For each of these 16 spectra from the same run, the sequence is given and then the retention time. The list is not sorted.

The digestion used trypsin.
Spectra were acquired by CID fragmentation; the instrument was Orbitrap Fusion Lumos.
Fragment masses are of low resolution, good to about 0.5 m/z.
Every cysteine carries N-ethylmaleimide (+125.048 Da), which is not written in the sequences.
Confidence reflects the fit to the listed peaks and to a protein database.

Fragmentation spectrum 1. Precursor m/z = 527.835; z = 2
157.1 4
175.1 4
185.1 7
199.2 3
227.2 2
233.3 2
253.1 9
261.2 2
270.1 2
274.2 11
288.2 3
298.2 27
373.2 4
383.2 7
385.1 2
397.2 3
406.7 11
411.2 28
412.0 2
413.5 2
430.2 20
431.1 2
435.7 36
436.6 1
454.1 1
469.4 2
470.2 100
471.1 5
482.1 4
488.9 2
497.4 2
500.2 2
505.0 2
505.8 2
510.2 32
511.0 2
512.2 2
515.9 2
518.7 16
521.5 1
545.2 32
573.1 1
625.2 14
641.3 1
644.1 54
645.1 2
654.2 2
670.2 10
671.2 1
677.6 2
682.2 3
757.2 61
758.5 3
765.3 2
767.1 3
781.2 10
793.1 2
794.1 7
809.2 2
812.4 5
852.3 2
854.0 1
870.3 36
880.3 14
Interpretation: ALIIVDGVVR (very high, 99%)
Peaks accounted for: 175.1 is y1 | 274.2 is y2 | 373.2 is y3 | 430.2 is y4 | 545.2 is y5 | 644.1 is y6 | 757.2 is y7 | 870.3 is y8 | 435.7 is y8++ | 185.1 is b2 | 298.2 is b3 | 411.2 is b4 | 510.2 is b5 | 625.2 is b6 | 682.2 is b7 | 781.2 is b8 | 880.3 is b9 | 270.1 is a3 | 383.2 is a4 | 518.7 is precursor-H2O++ | 412.0 is b4 13C | 431.1 is y4 13C | 511.0 is b5 13C | 645.1 is y6 13C
Elution time: 67.7 minutes

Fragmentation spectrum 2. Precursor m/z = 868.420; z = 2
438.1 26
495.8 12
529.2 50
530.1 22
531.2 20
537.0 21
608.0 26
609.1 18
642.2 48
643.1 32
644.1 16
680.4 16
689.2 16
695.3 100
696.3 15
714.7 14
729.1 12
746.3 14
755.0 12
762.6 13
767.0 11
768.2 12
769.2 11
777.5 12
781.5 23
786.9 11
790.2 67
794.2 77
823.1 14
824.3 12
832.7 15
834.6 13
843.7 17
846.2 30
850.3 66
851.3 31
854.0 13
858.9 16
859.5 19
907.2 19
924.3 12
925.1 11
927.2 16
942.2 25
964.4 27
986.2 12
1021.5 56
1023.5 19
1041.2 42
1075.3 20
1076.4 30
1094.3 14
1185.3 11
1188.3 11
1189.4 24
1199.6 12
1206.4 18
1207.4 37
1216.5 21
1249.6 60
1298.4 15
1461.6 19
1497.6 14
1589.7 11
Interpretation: GVSDQCGGIVSAVYGAK (very high, 99%)
Peaks accounted for: 438.1 is y4 | 537.0 is y5 | 608.0 is y6 | 695.3 is y7 | 794.2 is y8 | 907.2 is y9 | 964.4 is y10 | 1021.5 is y11 | 1249.6 is y12 | 689.2 is y13++ | 790.2 is y15++ | 942.2 is b9 | 1041.2 is b10 | 1298.4 is b13 | 1461.6 is b14 | 1589.7 is b16 | 755.0 is b7-NH3 | 924.3 is b9-H2O | 859.5 is precursor-H2O++ | 696.3 is y7 13C
Elution time: 75.7 minutes

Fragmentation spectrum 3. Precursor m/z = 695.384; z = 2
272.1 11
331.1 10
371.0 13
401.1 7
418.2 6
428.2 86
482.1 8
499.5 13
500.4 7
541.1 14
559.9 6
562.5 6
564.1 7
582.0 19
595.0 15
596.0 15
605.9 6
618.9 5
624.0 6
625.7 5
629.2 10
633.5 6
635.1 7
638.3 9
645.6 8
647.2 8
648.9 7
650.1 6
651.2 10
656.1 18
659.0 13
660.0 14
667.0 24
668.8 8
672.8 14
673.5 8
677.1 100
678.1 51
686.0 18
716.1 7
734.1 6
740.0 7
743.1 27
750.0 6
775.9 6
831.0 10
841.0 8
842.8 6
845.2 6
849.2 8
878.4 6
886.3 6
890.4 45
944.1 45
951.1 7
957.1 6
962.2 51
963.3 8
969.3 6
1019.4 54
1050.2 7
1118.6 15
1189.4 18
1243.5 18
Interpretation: SIAVEFSDIPLAK (very high, 99%)
Peaks accounted for: 331.1 is y3 | 428.2 is y4 | 541.1 is y5 | 656.1 is y6 | 743.1 is y7 | 890.4 is y8 | 1019.4 is y9 | 1118.6 is y10 | 559.9 is y10++ | 1189.4 is y11 | 272.1 is b3 | 371.0 is b4 | 647.2 is b6 | 734.1 is b7 | 849.2 is b8 | 962.2 is b9 | 1243.5 is b12 | 638.3 is y6-H2O | 482.1 is b5-H2O | 629.2 is b6-H2O | 716.1 is b7-H2O | 686.0 is precursor-H2O++ | 963.3 is b9 13C
Elution time: 91.6 minutes

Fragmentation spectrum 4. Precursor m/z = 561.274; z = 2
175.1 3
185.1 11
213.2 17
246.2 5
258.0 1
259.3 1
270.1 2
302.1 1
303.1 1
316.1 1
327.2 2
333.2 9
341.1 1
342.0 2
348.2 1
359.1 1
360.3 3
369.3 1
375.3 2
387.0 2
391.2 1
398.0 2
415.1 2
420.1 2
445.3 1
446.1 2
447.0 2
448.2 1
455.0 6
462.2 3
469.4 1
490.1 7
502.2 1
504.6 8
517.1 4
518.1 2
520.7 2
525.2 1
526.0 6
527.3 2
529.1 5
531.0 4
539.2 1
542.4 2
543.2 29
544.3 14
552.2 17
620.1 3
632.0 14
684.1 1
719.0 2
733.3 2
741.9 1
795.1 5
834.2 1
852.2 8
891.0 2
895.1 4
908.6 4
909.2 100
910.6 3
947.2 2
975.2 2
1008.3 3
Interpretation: IVGGYTCQR (very high, 99%)
Peaks accounted for: 175.1 is y1 | 531.0 is y3 | 632.0 is y4 | 795.1 is y5 | 398.0 is y5++ | 852.2 is y6 | 909.2 is y7 | 455.0 is y7++ | 1008.3 is y8 | 504.6 is y8++ | 213.2 is b2 | 270.1 is b3 | 490.1 is b5 | 185.1 is a2 | 462.2 is a5 | 552.2 is precursor-H2O++
Elution time: 19.4 minutes

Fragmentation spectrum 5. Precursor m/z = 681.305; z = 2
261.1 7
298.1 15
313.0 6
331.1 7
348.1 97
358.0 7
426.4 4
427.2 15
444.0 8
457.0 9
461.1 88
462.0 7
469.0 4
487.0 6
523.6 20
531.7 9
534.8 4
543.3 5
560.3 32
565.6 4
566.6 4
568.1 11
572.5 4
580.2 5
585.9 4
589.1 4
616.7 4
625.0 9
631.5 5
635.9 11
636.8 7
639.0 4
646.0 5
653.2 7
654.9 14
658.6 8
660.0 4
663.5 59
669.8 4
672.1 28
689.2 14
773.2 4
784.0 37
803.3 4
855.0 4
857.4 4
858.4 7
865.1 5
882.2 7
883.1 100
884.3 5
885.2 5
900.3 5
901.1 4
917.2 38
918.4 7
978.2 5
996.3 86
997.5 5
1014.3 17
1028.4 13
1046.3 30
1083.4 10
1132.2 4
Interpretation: EWECEVISNK (very high, 99%)
Peaks accounted for: 261.1 is y2 | 348.1 is y3 | 461.1 is y4 | 560.3 is y5 | 689.2 is y6 | 917.2 is y7 | 1046.3 is y8 | 523.6 is y8++ | 616.7 is y9++ | 1014.3 is b7 | 331.1 is y3-NH3 | 444.0 is y4-NH3 | 900.3 is y7-NH3 | 1028.4 is y8-H2O | 298.1 is b2-H2O | 427.2 is b3-H2O | 784.0 is b5-H2O | 883.1 is b6-H2O | 996.3 is b7-H2O | 1083.4 is b8-H2O | 672.1 is precursor-H2O++ | 462.0 is y4 13C | 884.3 is b6-H2O 13C
Elution time: 56.2 minutes

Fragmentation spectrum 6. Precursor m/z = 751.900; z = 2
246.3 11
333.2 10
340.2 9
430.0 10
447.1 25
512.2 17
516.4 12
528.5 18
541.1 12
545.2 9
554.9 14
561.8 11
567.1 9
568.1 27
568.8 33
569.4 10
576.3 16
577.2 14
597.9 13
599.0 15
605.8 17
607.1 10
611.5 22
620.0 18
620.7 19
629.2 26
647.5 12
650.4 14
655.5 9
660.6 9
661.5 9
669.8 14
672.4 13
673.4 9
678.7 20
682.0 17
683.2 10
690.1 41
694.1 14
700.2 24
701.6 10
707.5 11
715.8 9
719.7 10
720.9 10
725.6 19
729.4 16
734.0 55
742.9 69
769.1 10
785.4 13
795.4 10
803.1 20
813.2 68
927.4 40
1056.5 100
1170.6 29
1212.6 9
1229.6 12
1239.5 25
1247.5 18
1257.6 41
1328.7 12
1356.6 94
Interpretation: VRAGQSTINENSVK (very high, 99%)
Peaks accounted for: 246.3 is y2 | 333.2 is y3 | 447.1 is y4 | 576.3 is y5 | 690.1 is y6 | 1247.5 is y12 | 512.2 is b5 | 599.0 is b6 | 700.2 is b7 | 813.2 is b8 | 927.4 is b9 | 1056.5 is b10 | 1170.6 is b11 | 1257.6 is b12 | 1356.6 is b13 | 795.4 is b8-H2O | 1239.5 is b12-H2O | 785.4 is y7-H2O or a8 | 742.9 is precursor-H2O++
Elution time: 9.2 minutes

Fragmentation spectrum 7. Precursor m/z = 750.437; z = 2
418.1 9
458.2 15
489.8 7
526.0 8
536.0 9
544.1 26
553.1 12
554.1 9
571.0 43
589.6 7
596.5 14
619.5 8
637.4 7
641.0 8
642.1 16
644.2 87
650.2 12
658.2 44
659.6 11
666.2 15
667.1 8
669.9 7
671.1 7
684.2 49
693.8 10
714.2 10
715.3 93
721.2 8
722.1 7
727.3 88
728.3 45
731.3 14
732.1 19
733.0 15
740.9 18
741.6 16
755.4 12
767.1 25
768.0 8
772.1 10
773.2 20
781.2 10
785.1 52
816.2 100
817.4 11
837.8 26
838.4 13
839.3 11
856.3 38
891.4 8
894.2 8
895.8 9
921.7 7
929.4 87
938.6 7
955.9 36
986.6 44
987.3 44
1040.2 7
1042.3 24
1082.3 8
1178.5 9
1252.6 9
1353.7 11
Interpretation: TDQLLLTAPVSLTK (very high, 99%)
Peaks accounted for: 644.2 is y6 | 715.3 is y7 | 816.2 is y8 | 929.4 is y9 | 1042.3 is y10 | 458.2 is b4 | 571.0 is b5 | 684.2 is b6 | 785.1 is b7 | 856.3 is b8 | 1252.6 is b12 | 1353.7 is b13 | 553.1 is b5-H2O | 666.2 is b6-H2O | 767.1 is b7-H2O | 838.4 is b8-H2O | 768.0 is b7-H2O 13C
Elution time: 89.7 minutes

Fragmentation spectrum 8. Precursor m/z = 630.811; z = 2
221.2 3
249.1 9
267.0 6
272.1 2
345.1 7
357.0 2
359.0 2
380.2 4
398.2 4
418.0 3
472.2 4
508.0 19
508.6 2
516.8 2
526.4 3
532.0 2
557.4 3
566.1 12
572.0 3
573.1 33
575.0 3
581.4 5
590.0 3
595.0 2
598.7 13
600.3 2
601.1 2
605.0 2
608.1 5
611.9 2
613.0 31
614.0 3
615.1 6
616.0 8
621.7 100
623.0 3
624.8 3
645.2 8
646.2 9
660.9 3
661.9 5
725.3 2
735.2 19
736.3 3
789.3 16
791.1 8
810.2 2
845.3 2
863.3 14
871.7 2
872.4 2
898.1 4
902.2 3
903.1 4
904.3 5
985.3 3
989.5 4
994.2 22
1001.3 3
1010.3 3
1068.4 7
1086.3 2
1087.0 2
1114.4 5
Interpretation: EHMQNIYGIR (very high, 99%)
Peaks accounted for: 345.1 is y3 | 863.3 is y7 | 994.2 is y8 | 566.1 is y9++ | 267.0 is b2 | 398.2 is b3 | 1086.3 is b9 | 1114.4 is y9-NH3 | 249.1 is b2-H2O | 1068.4 is b9-H2O | 508.0 is y4 or b4-H2O | 735.2 is y6 or b6-H2O | 621.7 is precursor-H2O++
Elution time: 18.2 minutes

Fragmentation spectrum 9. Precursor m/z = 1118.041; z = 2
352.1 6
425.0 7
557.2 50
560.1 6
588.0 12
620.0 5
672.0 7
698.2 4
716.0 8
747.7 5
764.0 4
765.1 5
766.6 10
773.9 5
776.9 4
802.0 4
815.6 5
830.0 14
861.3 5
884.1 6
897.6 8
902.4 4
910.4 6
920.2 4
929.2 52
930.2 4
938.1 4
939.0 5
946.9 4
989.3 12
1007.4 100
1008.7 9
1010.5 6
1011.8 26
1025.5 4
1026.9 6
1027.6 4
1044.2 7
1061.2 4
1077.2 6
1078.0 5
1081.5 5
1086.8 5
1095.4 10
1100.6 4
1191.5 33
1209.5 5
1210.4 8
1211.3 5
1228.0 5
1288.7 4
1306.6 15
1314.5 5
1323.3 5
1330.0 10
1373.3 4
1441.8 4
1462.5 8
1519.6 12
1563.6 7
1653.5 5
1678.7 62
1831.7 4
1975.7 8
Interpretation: CPVYQNVDALPHTDPAEIK (very high, 99%)
Peaks accounted for: 557.2 is y5 | 910.4 is y8 | 1007.4 is y9 | 1191.5 is y11 | 1306.6 is y12 | 1519.6 is y14 | 425.0 is b3 | 588.0 is b4 | 716.0 is b5 | 830.0 is b6 | 929.2 is b7 | 1044.2 is b8 | 1462.5 is b12 | 1563.6 is b13 | 1678.7 is b14 | 1975.7 is b17 | 989.3 is y9-H2O | 698.2 is b5-H2O | 1210.4 is b10-H2O | 560.1 is a4 | 930.2 is b7 13C
Elution time: 87.7 minutes

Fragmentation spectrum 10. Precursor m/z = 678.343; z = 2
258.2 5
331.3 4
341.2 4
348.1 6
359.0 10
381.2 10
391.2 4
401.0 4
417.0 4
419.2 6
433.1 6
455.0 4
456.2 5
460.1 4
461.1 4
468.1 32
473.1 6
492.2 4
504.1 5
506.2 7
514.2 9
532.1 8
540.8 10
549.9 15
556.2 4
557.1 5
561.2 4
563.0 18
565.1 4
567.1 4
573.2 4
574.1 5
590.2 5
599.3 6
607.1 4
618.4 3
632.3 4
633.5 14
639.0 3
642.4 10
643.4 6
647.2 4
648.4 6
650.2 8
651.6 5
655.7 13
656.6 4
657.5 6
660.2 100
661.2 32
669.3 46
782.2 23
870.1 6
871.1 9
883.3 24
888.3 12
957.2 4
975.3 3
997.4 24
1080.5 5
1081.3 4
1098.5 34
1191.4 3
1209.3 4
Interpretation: TGVTNTTNVSFSK (very high, 99%)
Peaks accounted for: 381.2 is y3 | 468.1 is y4 | 567.1 is y5 | 782.2 is y7 | 883.3 is y8 | 997.4 is y9 | 1098.5 is y10 | 549.9 is y10++ | 599.3 is y11++ | 258.2 is b3 | 359.0 is b4 | 473.1 is b5 | 574.1 is b6 | 888.3 is b9 | 975.3 is b10 | 1209.3 is b12 | 1080.5 is y10-H2O | 540.8 is y10-H2O++ | 455.0 is b5-H2O | 556.2 is b6-H2O | 557.1 is b6-NH3 | 1191.4 is b12-H2O | 647.2 is a7 | 669.3 is precursor-H2O++
Elution time: 21.6 minutes

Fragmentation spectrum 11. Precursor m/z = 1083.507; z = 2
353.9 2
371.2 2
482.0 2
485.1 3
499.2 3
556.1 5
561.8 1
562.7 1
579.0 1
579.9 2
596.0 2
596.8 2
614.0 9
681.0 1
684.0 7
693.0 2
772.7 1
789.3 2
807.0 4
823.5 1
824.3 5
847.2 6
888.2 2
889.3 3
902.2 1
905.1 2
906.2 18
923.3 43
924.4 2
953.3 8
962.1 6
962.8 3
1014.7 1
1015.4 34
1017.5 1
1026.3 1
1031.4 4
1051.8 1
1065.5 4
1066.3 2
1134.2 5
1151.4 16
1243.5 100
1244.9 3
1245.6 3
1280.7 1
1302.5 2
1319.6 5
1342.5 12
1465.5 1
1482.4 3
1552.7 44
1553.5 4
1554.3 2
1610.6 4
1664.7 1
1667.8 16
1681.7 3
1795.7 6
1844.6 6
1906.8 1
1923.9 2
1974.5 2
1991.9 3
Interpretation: NQQQDPLVCPAYQAYFR (very high, 99%)
Peaks accounted for: 485.1 is y3 | 556.1 is y4 | 684.0 is y5 | 847.2 is y6 | 1015.4 is y8 | 1243.5 is y9 | 1342.5 is y10 | 1552.7 is y12 | 1667.8 is y13 | 1795.7 is y14 | 499.2 is b4 | 614.0 is b5 | 824.3 is b7 | 923.3 is b8 | 1151.4 is b9 | 1319.6 is b11 | 1482.4 is b12 | 1610.6 is b13 | 1681.7 is b14 | 1844.6 is b15 | 1991.9 is b16 | 889.3 is y14-H2O++ | 953.3 is y15-H2O++ | 906.2 is b8-NH3 | 1134.2 is b9-NH3 | 924.4 is b8 13C | 1553.5 is y12 13C
Elution time: 97.0 minutes

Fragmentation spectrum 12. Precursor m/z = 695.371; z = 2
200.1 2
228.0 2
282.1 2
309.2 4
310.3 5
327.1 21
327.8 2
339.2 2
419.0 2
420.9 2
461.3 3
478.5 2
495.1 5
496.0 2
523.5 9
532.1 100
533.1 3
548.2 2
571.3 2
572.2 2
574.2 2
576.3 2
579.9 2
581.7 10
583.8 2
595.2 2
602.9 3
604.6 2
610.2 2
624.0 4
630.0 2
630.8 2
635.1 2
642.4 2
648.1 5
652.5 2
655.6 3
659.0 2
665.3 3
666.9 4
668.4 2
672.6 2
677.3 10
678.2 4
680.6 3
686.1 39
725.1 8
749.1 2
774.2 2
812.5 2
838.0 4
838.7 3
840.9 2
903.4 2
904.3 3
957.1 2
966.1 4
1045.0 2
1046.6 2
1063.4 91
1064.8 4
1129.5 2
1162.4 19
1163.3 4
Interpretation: QVVPQLTESFNK (very high, 99%)
Peaks accounted for: 495.1 is y4 | 624.0 is y5 | 725.1 is y6 | 1063.4 is y9 | 532.1 is y9++ | 1162.4 is y10 | 581.7 is y10++ | 228.0 is b2 | 327.1 is b3 | 665.3 is b6 | 1129.5 is b10 | 309.2 is b3-H2O | 648.1 is b6-NH3 | 200.1 is a2 | 523.5 is y9-H2O++ or y9-NH3++ | 686.1 is precursor-H2O++ | 496.0 is y4 13C | 1163.3 is y10 13C
Elution time: 53.5 minutes

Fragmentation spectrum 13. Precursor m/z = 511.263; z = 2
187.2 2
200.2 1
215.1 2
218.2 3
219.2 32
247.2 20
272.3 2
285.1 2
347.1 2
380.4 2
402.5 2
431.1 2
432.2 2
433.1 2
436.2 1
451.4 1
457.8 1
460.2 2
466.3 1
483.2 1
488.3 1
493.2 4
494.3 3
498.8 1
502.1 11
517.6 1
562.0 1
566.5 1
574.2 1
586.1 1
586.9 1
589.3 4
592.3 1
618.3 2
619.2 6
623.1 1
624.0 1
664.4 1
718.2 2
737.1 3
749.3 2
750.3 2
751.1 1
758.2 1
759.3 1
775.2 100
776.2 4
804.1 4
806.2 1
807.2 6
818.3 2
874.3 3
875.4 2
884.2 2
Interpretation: FVGEEIEAK (very high, 99%)
Peaks accounted for: 218.2 is y2 | 460.2 is y4 | 589.3 is y5 | 775.2 is y7 | 874.3 is y8 | 247.2 is b2 | 804.1 is b7 | 219.2 is a2 | 502.1 is precursor-H2O++ | 776.2 is y7 13C
Elution time: 21.9 minutes

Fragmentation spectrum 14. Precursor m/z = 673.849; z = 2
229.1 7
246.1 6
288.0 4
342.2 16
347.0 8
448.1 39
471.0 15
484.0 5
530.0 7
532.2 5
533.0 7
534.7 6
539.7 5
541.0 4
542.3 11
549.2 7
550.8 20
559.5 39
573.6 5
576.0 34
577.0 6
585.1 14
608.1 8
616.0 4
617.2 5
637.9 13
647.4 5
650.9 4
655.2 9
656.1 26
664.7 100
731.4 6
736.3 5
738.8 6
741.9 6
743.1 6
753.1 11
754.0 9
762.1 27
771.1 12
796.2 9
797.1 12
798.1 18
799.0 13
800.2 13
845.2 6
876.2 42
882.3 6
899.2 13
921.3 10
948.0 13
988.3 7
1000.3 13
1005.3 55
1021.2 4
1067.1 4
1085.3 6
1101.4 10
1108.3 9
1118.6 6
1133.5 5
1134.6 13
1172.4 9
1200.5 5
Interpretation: DLIENSVQTTAR (very high, 99%)
Peaks accounted for: 347.0 is y3 | 448.1 is y4 | 576.0 is y5 | 762.1 is y7 | 876.2 is y8 | 1005.3 is y9 | 559.5 is y10++ | 342.2 is b3 | 471.0 is b4 | 585.1 is b5 | 771.1 is b7 | 899.2 is b8 | 1000.3 is b9 | 1101.4 is b10 | 1172.4 is b11 | 988.3 is y9-NH3 | 550.8 is y10-H2O++ | 882.3 is b8-NH3 | 664.7 is precursor-H2O++ | 577.0 is y5 13C
Elution time: 34.7 minutes

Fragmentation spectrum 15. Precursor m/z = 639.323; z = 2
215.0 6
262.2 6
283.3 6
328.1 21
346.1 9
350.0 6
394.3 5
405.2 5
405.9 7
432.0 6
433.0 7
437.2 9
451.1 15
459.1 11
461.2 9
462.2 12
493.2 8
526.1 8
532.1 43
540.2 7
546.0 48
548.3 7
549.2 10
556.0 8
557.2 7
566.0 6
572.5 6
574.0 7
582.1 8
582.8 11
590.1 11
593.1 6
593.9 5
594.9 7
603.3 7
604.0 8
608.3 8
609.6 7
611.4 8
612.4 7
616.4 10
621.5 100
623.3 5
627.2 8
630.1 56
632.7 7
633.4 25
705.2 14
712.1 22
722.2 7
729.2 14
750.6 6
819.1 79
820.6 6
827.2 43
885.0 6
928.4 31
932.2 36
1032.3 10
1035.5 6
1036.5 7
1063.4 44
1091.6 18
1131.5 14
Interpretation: ITMINDESQVK (very high, 99%)
Peaks accounted for: 461.2 is y4 | 590.1 is y5 | 705.2 is y6 | 819.1 is y7 | 932.2 is y8 | 1063.4 is y9 | 532.1 is y9++ | 582.8 is y10++ | 215.0 is b2 | 346.1 is b3 | 459.1 is b4 | 1032.3 is b9 | 1131.5 is b10 | 328.1 is b3-H2O | 630.1 is precursor-H2O++
Elution time: 25.3 minutes

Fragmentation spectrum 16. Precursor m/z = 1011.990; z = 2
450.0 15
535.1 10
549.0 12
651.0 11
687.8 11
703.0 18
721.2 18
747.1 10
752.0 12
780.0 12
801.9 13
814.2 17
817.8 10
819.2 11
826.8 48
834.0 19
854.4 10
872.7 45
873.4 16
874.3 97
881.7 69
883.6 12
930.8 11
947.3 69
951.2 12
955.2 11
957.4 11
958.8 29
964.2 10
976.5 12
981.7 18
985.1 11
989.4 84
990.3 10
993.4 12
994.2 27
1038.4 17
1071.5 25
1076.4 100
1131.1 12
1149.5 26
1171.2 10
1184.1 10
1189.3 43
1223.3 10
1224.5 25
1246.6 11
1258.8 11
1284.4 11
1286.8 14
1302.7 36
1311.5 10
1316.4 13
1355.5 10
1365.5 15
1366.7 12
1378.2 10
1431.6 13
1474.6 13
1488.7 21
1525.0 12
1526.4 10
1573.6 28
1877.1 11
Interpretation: YEELGELLSDPEVVSDTK (very high, 99%)
Peaks accounted for: 450.0 is y4 | 549.0 is y5 | 874.3 is y8 | 989.4 is y9 | 1076.4 is y10 | 1189.3 is y11 | 1302.7 is y12 | 1431.6 is y13 | 1488.7 is y14 | 535.1 is b4 | 721.2 is b6 | 834.0 is b7 | 947.3 is b8 | 1149.5 is b10 | 1246.6 is b11 | 1474.6 is b13 | 1573.6 is b14 | 703.0 is b6-H2O | 990.3 is y9 13C
Elution time: 96.3 minutes